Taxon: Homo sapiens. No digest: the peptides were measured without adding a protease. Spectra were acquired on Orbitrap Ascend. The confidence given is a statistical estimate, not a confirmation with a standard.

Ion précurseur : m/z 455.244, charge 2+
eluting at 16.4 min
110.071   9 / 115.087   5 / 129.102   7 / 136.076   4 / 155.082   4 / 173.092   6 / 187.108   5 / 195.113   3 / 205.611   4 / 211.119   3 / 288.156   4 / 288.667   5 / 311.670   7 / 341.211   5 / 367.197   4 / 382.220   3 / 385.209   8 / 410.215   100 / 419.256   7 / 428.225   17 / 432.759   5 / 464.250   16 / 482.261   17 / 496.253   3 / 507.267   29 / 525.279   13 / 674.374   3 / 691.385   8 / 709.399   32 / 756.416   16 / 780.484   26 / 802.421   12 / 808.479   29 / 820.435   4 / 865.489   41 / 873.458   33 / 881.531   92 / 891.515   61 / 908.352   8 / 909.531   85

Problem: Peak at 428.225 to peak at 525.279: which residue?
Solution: The residue matching the gap of 97.054 is proline (P), residue mass 97.053.

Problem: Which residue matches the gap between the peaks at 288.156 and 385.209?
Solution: The interval measures 97.053 and matches proline (P), residue mass 97.053.

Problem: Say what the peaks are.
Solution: 173.092 a2 | 205.611 b4-H2O^2 | 288.156 y3 | 311.670 b6^2 | 367.197 y4-H2O | 385.209 y4 | 410.215 b4-H2O | 428.225 b4 | 464.250 y5-H2O | 482.261 y5 | 507.267 b5-H2O | 525.279 b5 | 691.385 y7-H2O | 709.399 y7 | 802.421 b8-H2O | 820.435 b8

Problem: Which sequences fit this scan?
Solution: EAARPPPTA (near certain)

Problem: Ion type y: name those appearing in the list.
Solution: y3, y4, y5 and y7.

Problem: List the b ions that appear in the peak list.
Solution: b4, b5, b6 and b8.